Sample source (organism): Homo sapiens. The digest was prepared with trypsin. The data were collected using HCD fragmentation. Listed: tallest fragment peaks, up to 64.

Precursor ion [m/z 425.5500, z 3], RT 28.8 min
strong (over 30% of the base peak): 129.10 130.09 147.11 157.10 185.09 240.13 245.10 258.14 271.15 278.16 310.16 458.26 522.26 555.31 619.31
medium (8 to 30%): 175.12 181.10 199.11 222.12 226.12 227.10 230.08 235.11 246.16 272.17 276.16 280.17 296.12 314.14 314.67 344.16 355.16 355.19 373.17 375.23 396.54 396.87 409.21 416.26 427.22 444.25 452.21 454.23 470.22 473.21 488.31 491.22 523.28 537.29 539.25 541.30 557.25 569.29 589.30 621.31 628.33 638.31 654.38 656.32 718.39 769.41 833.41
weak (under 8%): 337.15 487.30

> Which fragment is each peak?
147.11 (y1 +K), 276.16 (y2 +E), 375.23 (y3 +V), 522.26 (y4 +M(+15.99)), 619.31 (y5 +P), 310.16 (y5²⁺), 833.41 (y7 +DV), 396.54 (y10³⁺ +PEK), 185.09 (b2 +SP), 314.14 (b3 +E), 557.25 (b5 +KD), 656.32 (b6 +V), 129.10 (y1-H2O), 130.09 (y1-NH3), 258.14 (y2-H2O), 458.26 (y4-CH4SO), 555.31 (y5-CH4SO), 278.16 (y5-CH4SO²⁺), 654.38 (y6-CH4SO), 769.41 (y7-CH4SO), 296.12 (b3-H2O), 539.25 (b5-H2O), 638.31 (b6-H2O), 157.10 (a2), 628.33 (a6), 344.16 (int(VPM(+15.99))), 355.16 (int(EKD-H2O)), 373.17 (int(EKD)), 470.22 (int(PEKD)), 473.21 (int(PM(+15.99)VE)), 569.29 (int(PEKDV)), 396.87 (y10³⁺+i)

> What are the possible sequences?
#1 SPEKDVPM(+15.99)VEK (0.99)